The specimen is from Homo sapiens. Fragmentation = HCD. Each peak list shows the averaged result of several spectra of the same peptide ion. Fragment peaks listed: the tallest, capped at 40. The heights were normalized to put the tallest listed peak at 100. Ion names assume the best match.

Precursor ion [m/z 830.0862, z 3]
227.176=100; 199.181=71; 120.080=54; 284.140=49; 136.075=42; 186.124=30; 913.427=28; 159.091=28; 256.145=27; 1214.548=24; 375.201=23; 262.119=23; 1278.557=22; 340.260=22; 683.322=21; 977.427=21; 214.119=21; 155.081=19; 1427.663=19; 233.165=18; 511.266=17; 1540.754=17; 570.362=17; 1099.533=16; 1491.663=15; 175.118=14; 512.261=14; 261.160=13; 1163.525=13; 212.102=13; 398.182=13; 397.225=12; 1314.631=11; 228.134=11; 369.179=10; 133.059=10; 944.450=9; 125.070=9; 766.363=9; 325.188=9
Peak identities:
ion	m/z
y1 +R	175.12
y3 +AE	375.20
y4 +H	512.26
y6 +GN	683.32
y8 +FM[Oxidation]	977.43
y10 +SV	1163.53
y11 +D	1278.56
y13 +NV	1491.66
y16^2 +PWL	944.45
b2 +IL	227.18
b3 +L	340.26
y7-64	766.36
y8-64	913.43
y10-64	1099.53
y11-64	1214.55
y13-64	1427.66
y14-64	1540.75
a2	199.18
internal NV-28	186.12
internal NP	212.10
internal NV	214.12
internal LN	228.13
internal LF-28	233.17
internal PW-28	256.15
internal LF	261.16
internal FN	262.12
internal PW	284.14
internal PWL	397.23
internal NPW	398.18
internal NPWL	511.27
imm. F	120.08
imm. W	159.09
Best candidate: ILLFNPWLNVDSVFM[Oxidation]GNHAER, near certain
Theoretical neutral mass: 2487.2369 Da; Intensity explained: 86%; Protein: Protein-glutamine gamma-glutamyltransferase E (TGM3, Q08188); Protein's organism: Homo sapiens